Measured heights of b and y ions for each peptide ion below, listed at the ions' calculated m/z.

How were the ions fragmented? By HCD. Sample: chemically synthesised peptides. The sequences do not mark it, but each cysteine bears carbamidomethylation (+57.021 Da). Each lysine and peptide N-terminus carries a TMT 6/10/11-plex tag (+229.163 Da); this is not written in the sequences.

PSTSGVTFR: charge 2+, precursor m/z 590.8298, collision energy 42
175.12;1000 (y1)
322.19;150 (y2)
414.26;130 (b2)
423.24;80 (y3)
515.30;110 (b3)
522.30;30 (y4)
579.32;70 (y5)
602.33;140 (b4)
659.36;700 (b5)
666.36;100 (y6)
758.42;330 (b6)
767.40;60 (y7)
854.44;110 (y8)
859.47;140 (b7)

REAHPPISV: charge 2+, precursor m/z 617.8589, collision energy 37
118.09;10 (y1)
205.12;60 (y2)
318.20;10 (y3)
362.21;360 (b4^2)
386.27;70 (b1)
410.73;670 (b5^2)
415.26;170 (y4)
459.26;490 (b6^2)
512.31;990 (y5)
515.31;80 (b2)
515.80;280 (b7^2)
559.32;110 (b8^2)
586.35;160 (b3)
723.41;1000 (b4)
820.46;30 (b5)

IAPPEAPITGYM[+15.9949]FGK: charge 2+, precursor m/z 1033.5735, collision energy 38
343.25;940 (b1)
376.28;120 (y1)
414.29;1000 (b2)
433.30;190 (y2)
511.34;70 (b3)
580.37;170 (y3)
629.84;20 (y9^2)
727.40;30 (y4)
737.44;150 (b5)
778.41;10 (y12^2)
808.48;150 (b6)
826.93;70 (y13^2)
947.49;30 (y6)
1018.61;20 (b8)
1048.53;30 (y7)
1119.66;10 (b9)
1176.68;30 (b10)
1258.67;60 (y9)
1329.71;20 (y10)
1339.75;10 (b11)
1555.80;20 (y12)
1652.86;20 (y13)

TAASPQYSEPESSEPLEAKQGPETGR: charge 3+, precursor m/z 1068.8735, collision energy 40
175.12;80 (y1)
232.14;60 (y2)
331.22;240 (b1)
333.19;170 (y3)
402.26;370 (b2)
473.29;600 (b3)
551.31;40 (y8^2)
559.28;110 (y5)
560.32;1000 (b4)
586.83;150 (y9^2)
616.30;250 (y6)
651.35;50 (y10^2)
657.38;20 (b5)
744.36;120 (y7)
756.42;420 (y12^2)
785.44;500 (b6)
820.94;40 (y13^2)
864.46;30 (y14^2)
907.98;90 (y15^2)
948.50;190 (b7)
972.50;20 (y16^2)
1021.02;260 (y17^2)
1035.53;160 (b8)
1085.54;30 (y18^2)
1101.62;80 (y8)
1129.06;30 (y19^2)
1164.57;310 (b9)
1172.66;190 (y9)
1210.59;30 (y20^2)
1301.70;80 (y10)
1323.15;40 (y22^2)
1323.67;50 (b21^2)
1366.66;10 (y23^2)
1390.67;20 (b11)
1414.79;30 (y11)
1511.84;270 (y12)
1515.75;10 (b25^2)
1640.88;30 (y13)
1693.78;20 (b14)
1727.91;30 (y14)
1814.94;30 (y15)
1943.99;10 (y16)